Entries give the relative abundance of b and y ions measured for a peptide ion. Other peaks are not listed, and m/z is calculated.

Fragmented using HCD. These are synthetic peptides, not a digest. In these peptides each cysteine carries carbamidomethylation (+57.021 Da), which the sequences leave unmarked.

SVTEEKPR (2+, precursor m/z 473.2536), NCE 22
175.119 14 y1
187.108 285 b2
272.172 102 y2
288.155 69 b3
329.680 15 y5++
380.203 999 y6++
400.267 105 y3
417.198 36 b4
429.738 54 y7++
529.309 153 y4
546.241 46 b5
658.352 135 y5
674.336 12 b6
759.400 675 y6
771.388 14 b7

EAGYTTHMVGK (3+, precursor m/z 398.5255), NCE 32
147.113 999 y1
201.087 61 b2
204.134 804 y2
286.155 607 y5++
303.203 404 y3
336.679 393 y6++
387.202 615 y7++
434.243 537 y4
468.734 115 y8++
497.245 102 y9++
571.302 728 y5
672.350 361 y6
773.397 393 y7

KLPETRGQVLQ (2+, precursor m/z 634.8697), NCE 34
147.076 301 y1
242.186 138 b2
260.160 67 y2
455.759 13 b8++
505.293 45 b9++
514.280 129 y9++
561.835 36 b10++
570.822 9 y10++
700.410 9 y6
801.458 101 y7
910.510 18 b8
930.500 39 y8
1009.579 37 b9
1027.553 999 y9
1122.663 30 b10
1140.637 94 y10

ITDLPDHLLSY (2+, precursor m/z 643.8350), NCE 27
182.081 384 y1
215.139 491 b2
269.113 685 y2
330.166 822 b3
382.197 26 y3
396.698 38 b7++
422.714 31 y7++
443.250 99 b4
453.240 84 b8++
479.256 16 y8++
509.782 29 b9++
553.298 40 b10++
587.293 26 y10++
632.340 78 y5
747.367 25 y6
792.389 133 b7
844.420 999 y7
905.473 312 b8
957.504 253 y8
1018.557 526 b9
1072.531 724 y9
1105.589 178 b10
1173.579 453 y10

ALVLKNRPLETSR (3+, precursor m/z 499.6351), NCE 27
175.119 22 y1
185.128 509 b2
262.151 2 y2
284.197 272 b3
351.693 18 y6++
363.199 29 y3
397.281 28 b4
398.264 82 b7++
429.743 29 y7++
486.765 359 y8++
492.241 14 y4
503.332 6 b9++
550.812 644 y9++
567.853 10 b10++
605.325 4 y5
607.354 999 y10++
618.377 2 b11++
639.419 4 b6
656.888 882 y11++
661.893 9 b12++
702.378 41 y6
713.430 27 y12++
795.520 3 b7

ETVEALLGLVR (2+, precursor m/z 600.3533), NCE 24
175.119 208 y1
231.098 211 b2
274.187 145 y2
330.166 151 b3
444.293 999 y4
459.209 136 b4
485.308 269 y9++
557.377 748 y5
670.461 554 y6
741.498 653 y7
870.541 652 y8
969.609 293 y9

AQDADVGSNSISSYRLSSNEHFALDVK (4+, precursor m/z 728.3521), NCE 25
147.113 112 y1
200.103 637 b2
246.181 551 y2
315.130 398 b3
386.167 109 b4
501.194 146 b5
600.262 122 b6
723.031 210 y19+++
752.041 160 y20+++
758.399 55 y13++
771.049 999 y21+++
804.071 432 y22+++
842.414 367 y23+++
866.093 271 y24+++
883.447 122 y15++
889.076 54 b25+++
904.435 704 y25+++
926.963 256 y16++
983.505 129 y17++
1027.021 124 y18++
1084.043 124 y19++
1127.559 115 y20++
1156.069 372 y21++
1205.604 41 y22++

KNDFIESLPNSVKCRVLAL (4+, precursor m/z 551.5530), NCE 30
132.102 169 y1
203.139 24 y2
309.666 14 b5++
358.172 36 b3
374.187 16 b6++
419.576 89 y11+++
486.282 12 y13+++
505.241 229 b4
523.313 26 y9++
529.296 15 y14+++
580.334 30 y10++
618.325 191 b5
628.861 999 y11++
685.403 65 y12++
691.370 59 b18+++
692.370 27 y18+++
728.919 304 y13++
731.423 23 y6
747.367 73 b6
793.440 210 y14++
834.399 98 b7
859.518 39 y7
1045.619 17 y9

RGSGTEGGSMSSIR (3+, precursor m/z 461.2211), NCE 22
175.119 40 y1
230.119 7 b5++
231.637 15 y4++
288.203 32 y2
294.640 62 b6++
297.157 126 y5++
323.151 122 b7++
340.673 71 y6++
351.662 90 b8++
358.183 51 b4
369.184 31 y7++
375.235 182 y3
395.178 106 b9++
397.695 35 y8++
459.231 258 b5
462.267 999 y4
504.214 33 b11++
584.767 5 y12++
588.274 358 b6
593.308 362 y5
645.295 125 b7
680.340 152 y6
702.317 211 b8
737.361 110 y7
789.349 281 b9
794.383 169 y8
920.389 22 b10
923.425 8 y9

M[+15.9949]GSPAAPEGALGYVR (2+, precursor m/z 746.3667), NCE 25
175.119 21 y1
205.064 414 b2
274.187 22 y2
292.096 274 b3
389.149 9 b4
437.251 11 y3
460.186 105 b5
481.259 47 y9++
494.272 45 y4
516.777 42 y10++
531.223 296 b6
552.296 2 y11++
600.822 476 y12++
607.356 32 y5
644.338 67 y13++
678.393 10 y6
735.415 66 y7
757.319 11 b8
864.457 16 y8
885.377 13 b10
961.510 999 y9
998.461 15 b11
1032.547 244 y10
1055.483 6 b12
1103.584 57 y11
1200.637 717 y12
1218.546 3 b13
1287.669 16 y13
1317.614 3 b14
1344.691 14 y14

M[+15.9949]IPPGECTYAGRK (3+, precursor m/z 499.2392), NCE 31
147.113 82 y1
216.140 12 y4++
261.127 67 b2
297.672 14 y5++
348.195 9 y6++
358.180 7 b3
360.235 22 y3
428.211 13 y7++
431.272 51 y4
521.243 12 y9++
569.769 283 y10++
594.336 42 y5
618.296 999 y11++
695.383 29 y6
855.414 24 y7
1041.478 21 y9
1138.531 29 y10

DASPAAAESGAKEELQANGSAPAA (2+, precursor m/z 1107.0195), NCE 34
161.092 48 y2
187.071 32 b2
258.145 999 y3
274.103 34 b3
329.182 143 y4
371.156 25 b4
442.193 43 b5
473.235 15 y6
513.230 67 b6
584.267 64 b7
587.278 7 y7
658.315 10 y8
713.310 30 b8
778.365 6 b16++
786.374 8 y9
800.342 11 b9
813.884 8 b17++
857.364 14 b10
899.416 8 b19++
928.401 17 b11
1028.501 16 y11
1157.543 10 y12
1185.538 17 b13
1285.638 6 y13
1314.581 18 b14
1427.665 13 b15

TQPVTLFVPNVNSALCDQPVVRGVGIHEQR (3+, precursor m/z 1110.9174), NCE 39
175.119 331 y1
230.114 615 b2
303.178 490 y2
327.166 91 b3
426.235 71 b4
432.220 79 y3
569.279 115 y4
640.366 36 b6
673.886 100 y12++
682.363 25 y5
737.916 999 y13++
739.385 146 y6
787.435 34 b7
795.429 40 y14++
838.453 46 y7
875.444 25 y15++
895.474 262 y8
931.986 38 y16++
967.505 55 y17++
1011.021 65 y18++
1068.042 35 y19++
1117.577 53 y20++
1223.124 683 y22++
1272.659 165 y23++
1346.193 150 y24++
1402.735 71 y25++
1453.259 79 y26++
1474.824 144 y13
1551.319 59 y28++